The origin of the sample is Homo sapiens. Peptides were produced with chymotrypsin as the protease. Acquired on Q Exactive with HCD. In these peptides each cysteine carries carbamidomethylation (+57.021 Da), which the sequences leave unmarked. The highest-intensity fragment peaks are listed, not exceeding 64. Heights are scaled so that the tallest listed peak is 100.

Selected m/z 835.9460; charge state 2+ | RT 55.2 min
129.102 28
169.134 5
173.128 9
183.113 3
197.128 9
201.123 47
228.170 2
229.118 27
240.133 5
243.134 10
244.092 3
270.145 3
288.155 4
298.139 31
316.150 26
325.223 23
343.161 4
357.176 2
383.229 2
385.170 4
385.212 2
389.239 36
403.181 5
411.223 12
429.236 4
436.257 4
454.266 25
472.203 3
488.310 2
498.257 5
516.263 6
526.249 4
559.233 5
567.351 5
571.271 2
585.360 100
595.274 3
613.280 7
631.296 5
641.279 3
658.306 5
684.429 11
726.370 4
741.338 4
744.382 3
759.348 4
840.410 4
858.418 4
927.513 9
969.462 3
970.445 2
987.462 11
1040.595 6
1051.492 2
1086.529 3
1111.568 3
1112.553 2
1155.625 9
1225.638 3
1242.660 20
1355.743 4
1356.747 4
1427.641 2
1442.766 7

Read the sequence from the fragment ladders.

The precursor, m/z 835.9460 with charge state 2+, has neutral mass 1669.877 Da.

y ladder, read from the C-terminal end, beginning with water plus a proton (19.018):
y? 389.239: +370.221 = unidentified residues
y? 488.310: +99.071 = V
y? 585.360: +97.050 = P
y? 684.429: +99.069 = V
y? 927.513: +243.084 = maybe D + Q, or E + N, or G + W; order not shown
y? 1040.595: +113.082 = L/I
y? 1155.625: +115.030 = D
y? 1242.660: +87.035 = S
y? 1355.743: +113.083 = L/I
y? 1442.766: +87.023 = S
From the final y ion to the whole peptide (MH+): 228.12 = maybe D + L/I, or E + V; order not shown

b fragments, read from the N-terminus, starting with one proton (1.007):
b2 229.118: +228.111 = maybe D + L/I, or E + V, or M + P; order not shown
b3 316.150: +87.032 = S
b4 429.236: +113.086 = L/I
b5 516.263: +87.027 = S
b6 631.296: +115.033 = D
b7 744.382: +113.086 = L/I
b8 858.418: +114.036 = N
b9 987.462: +129.044 = E
b10 1086.529: +99.067 = V

What the steps support is <228.111>SLSDLNEVPV<370.221>; they leave the rest open. L stands for leucine or isoleucine, which have the same mass.

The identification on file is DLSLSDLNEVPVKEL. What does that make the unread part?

DL weighs 228.111, for the gap of 228.111.
KEL weighs 370.222, for the gap of 370.221.
Whole peptide: calculated 1669.877 Da, measured 1669.877.

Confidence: 99%
Matched peaks: y3 +KEL (389.239), y4 +V (488.310), y5 +P (585.360), y6 +V (684.429), y8 +NE (927.513), y9 +L (1040.595), y10 +D (1155.625), y11 +S (1242.660), y12 +L (1355.743), y13 +S (1442.766), b2 +DL (229.118), b3 +S (316.150), b4 +L (429.236), b5 +S (516.263), b6 +D (631.296), b7 +L (744.382), b8 +N (858.418), b9 +E (987.462), b10 +V (1086.529), y2-H2O (243.134), y5-H2O (567.351), y11-NH3 (1225.638), b3-H2O (298.139), b4-H2O (411.223), b5-H2O (498.257), b6-H2O (613.280), b7-H2O (726.370), b8-H2O (840.410), b9-NH3 (970.445), a2 (201.123), a3 (288.155), internal-VP-CO (169.134), internal-VP (197.128), internal-VK (228.170), internal-NE (244.092), internal-PVK (325.223), internal-DLN (343.161), internal-LNE (357.176), internal-SLSD (403.181), internal-PVKE (454.266), internal-DLNE (472.203), y12 13C (1356.747)